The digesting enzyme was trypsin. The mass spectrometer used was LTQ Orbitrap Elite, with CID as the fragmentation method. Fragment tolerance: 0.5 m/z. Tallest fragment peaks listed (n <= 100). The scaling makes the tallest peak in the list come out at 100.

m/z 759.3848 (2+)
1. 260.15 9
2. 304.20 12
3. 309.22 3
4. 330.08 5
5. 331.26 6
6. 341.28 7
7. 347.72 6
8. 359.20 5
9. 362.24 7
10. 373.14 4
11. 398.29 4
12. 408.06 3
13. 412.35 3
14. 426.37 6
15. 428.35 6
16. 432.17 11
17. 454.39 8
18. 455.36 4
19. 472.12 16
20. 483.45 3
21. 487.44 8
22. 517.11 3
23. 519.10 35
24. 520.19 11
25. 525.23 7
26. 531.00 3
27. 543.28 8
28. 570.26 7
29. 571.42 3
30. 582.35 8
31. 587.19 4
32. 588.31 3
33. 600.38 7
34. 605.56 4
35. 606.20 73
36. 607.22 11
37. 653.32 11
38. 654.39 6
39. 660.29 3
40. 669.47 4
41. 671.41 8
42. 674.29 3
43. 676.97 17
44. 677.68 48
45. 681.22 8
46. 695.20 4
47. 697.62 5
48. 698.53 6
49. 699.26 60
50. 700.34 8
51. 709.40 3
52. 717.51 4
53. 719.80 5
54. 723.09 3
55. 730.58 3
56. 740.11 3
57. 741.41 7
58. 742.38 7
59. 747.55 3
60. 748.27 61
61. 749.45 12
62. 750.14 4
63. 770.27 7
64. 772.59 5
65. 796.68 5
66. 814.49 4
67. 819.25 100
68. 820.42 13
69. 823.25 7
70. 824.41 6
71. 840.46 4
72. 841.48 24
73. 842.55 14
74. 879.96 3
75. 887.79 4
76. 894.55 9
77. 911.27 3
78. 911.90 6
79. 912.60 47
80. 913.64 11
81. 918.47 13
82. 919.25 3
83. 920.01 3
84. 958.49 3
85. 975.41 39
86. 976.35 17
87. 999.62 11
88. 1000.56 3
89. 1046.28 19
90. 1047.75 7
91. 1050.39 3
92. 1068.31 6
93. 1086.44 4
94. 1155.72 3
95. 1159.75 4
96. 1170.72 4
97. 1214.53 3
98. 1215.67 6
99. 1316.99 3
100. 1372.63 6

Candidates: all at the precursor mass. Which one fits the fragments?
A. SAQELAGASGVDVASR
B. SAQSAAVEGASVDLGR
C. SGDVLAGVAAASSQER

Answer: C
Matches (b and y ions) = 4 for A, 1 for B and 23 for C.

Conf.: 0.99
Assigned peaks: b3 (260.15) | y2 (304.20) | b4 (359.20) | y3 (432.17) | b5 (472.12) | y4 (519.10) | y4 13C (520.19) | b6-H2O (525.23) | b6 (543.28) | b7-H2O (582.35) | b7 (600.38) | y5 (606.20) | y5 13C (607.22) | y6-NH3 (660.29) | y6 (676.97) | b8-H2O (681.22) | b8 (699.26) | b8 13C (700.34) | y7 (748.27) | y7 13C (749.45) | b9 (770.27) | y8 (819.25) | y8 13C (820.42) | b10 (841.48) | b10 13C (842.55) | b11-H2O (894.55) | b11 (912.60) | b11 13C (913.64) | y9 (918.47) | y10 (975.41) | y10 13C (976.35) | b12 (999.62) | b12 13C (1000.56) | y11 (1046.28) | b13 (1086.44) | b14 (1214.53)